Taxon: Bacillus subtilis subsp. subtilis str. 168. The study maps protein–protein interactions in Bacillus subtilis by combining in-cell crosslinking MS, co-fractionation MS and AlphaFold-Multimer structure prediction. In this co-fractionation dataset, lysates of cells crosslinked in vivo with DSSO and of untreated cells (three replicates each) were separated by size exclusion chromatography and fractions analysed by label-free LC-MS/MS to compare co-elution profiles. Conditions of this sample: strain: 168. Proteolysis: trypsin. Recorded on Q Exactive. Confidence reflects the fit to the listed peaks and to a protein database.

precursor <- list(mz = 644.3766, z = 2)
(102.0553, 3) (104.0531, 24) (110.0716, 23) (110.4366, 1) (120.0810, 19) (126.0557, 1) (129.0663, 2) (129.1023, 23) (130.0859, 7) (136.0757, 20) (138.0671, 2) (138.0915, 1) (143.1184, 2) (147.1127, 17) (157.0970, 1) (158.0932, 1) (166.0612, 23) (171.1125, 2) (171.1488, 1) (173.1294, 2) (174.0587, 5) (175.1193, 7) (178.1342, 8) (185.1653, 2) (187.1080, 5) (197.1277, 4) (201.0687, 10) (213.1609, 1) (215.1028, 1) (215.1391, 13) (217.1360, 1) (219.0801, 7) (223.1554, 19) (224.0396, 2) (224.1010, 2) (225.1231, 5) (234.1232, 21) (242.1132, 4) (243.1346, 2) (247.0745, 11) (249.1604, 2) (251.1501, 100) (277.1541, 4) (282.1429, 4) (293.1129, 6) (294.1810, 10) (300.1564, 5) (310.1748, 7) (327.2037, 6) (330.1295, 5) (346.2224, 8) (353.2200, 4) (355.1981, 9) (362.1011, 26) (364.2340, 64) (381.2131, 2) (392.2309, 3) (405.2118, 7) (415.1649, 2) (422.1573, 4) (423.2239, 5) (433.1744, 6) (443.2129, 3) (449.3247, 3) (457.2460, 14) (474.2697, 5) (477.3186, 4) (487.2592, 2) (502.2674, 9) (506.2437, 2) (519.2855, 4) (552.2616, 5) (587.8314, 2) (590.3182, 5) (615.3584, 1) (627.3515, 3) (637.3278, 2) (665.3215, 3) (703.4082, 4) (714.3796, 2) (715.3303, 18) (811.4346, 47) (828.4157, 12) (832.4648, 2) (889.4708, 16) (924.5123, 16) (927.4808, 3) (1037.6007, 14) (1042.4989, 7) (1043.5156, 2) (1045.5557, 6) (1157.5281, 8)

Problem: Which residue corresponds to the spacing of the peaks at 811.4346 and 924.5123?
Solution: Difference 113.0777, in line with leucine or isoleucine (L/I) (residue mass 113.0841).

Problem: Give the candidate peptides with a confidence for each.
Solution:
#1 LHLIPSGIFYK (very high, 99%)

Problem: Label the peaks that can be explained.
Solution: 110.0716 -> imm(H); 120.0810 -> imm(F); 129.1023 -> y1-H2O; 130.0859 -> y1-NH3; 136.0757 -> imm(Y); 143.1184 -> int GI-CO; 147.1127 -> y1; 171.1125 -> int GI; 223.1554 -> a2; 224.1010 -> int PSG-H2O; 242.1132 -> int PSG; 251.1501 -> b2; 310.1748 -> y2; 346.2224 -> b3-H2O; 355.1981 -> int IPSG; 364.2340 -> b3; 405.2118 -> int SGIF; 449.3247 -> a4; 457.2460 -> y3; 477.3186 -> b4; 502.2674 -> int PSGIF; 587.8314 -> y10^2; 627.3515 -> y5; 714.3796 -> y6; 811.4346 -> y7; 924.5123 -> y8; 1037.6007 -> y9